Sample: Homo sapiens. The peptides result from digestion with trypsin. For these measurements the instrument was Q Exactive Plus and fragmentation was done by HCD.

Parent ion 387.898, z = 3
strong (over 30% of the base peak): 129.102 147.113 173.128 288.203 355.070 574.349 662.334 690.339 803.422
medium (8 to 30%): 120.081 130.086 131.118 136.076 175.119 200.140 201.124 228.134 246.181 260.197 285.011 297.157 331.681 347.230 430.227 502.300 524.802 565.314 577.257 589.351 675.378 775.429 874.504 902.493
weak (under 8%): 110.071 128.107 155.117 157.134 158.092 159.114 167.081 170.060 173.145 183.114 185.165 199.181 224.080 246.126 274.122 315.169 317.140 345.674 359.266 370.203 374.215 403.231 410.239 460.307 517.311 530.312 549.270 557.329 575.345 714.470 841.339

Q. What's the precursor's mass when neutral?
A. (m/z − 1.00728) × 3 = 1160.672 Da.

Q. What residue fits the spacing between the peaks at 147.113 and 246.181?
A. Here the gap is 99.068, a match for valine (V) with its residue mass of 99.068.

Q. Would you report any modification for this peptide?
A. Yes, the peptide bears carbamidomethylation on C2.

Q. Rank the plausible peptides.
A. LC(cam)RPYIIVK, 0.99

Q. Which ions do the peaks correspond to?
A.
690.34: b5
803.42: b6
147.11: y1
129.10: y1-H2O
775.43: a6
130.09: y1-NH3
246.18: y2
524.80: y8^2
577.26: int. C(cam)RPY
136.08: Imm-Y
430.23: b3
530.31: int. RPYI
359.27: y3
246.13: a2
274.12: b2
345.67: b5^2

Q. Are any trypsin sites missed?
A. There are none.

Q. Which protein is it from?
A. DNA-directed RNA polymerase III subunit RPC2 (POLR3B, Q9NW08), residues 592 to 600.

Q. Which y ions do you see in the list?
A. y1, y2, y3 and y8.

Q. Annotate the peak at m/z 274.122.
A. m/z: 274.122 | Ion: b2 | Description: the first 2 residues (LC), charge 1+